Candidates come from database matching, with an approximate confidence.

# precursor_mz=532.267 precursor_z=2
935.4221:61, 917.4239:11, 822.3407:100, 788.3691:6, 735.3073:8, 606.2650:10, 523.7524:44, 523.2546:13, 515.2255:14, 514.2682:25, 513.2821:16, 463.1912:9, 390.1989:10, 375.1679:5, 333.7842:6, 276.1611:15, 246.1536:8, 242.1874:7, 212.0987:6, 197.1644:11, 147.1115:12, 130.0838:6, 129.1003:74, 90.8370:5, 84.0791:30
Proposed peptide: KLSESENEK
Confidence: 99%
Modifications: none
Chemical formula: C43H74N12O19
Neutral mass: 1062.519 Da
Residues the ladder does not order: S5-E6
Matched peaks:
y1+: 147.1115
y3+: 390.1989
y5+: 606.2650
y6+: 735.3073
y7+: 822.3407
y8+: 935.4221
b2+: 242.1874
b7+: 788.3691
b8+: 917.4239
y1-H2O+: 129.1003
y1-NH3+: 130.0838
precursor-H2O++: 523.2546
precursor-NH3++: 523.7524
imm K-NH3: 84.0791

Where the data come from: The sample: organism: Saccharomyces cerevisiae. The proteins underwent trypsin digestion. Fragmentation = HCD.